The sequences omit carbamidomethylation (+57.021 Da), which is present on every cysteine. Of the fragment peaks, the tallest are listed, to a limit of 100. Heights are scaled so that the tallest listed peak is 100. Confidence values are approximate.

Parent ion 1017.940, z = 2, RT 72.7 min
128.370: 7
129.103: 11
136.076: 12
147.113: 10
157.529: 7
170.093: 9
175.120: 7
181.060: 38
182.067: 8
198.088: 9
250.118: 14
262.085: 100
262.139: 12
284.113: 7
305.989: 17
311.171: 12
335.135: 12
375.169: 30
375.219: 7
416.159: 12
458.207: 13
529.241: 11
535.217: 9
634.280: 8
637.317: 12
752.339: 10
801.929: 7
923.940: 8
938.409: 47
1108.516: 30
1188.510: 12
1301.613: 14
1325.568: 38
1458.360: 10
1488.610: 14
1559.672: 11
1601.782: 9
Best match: NM(+15.99)ITAYGCGIGEDFDIDK
Chance of being right: 99%
Competing matches: nothing close
Mods: oxidation on M2
Formula: C86H131N21O32S2
Monoisotopic mass: 2033.8710 Da
Matched intensity: 62%
Source protein: DNA gyrase subunit B (gyrB, Q18C89)
Location: 469-486
Protein's organism: Clostridioides difficile
Measured neutral mass: 2033.865 Da
Ions assigned: 147.11 y1; 262.14 y2; 375.22 y3; 637.32 y5; 752.34 y6; 938.41 y8; 1108.52 y10; 1325.57 y12; 1559.67 y14; 262.09 b2; 375.17 b3; 129.10 y1-18; 198.09 b2-64; 311.17 b3-64; 458.21 b4-18; 529.24 b5-18; 136.08 Imm-Y

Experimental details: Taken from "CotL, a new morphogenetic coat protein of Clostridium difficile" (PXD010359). In terms of species, the sample is from Clostridioides difficile 630. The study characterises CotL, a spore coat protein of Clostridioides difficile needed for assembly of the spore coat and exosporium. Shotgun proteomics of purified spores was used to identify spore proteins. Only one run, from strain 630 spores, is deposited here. The sample: strain: 630; material: spores; extract: total spore proteins, urea 8 M. Protease for the digest: trypsin. Precursors were fragmented using HCD; instrument: Q Exactive HF.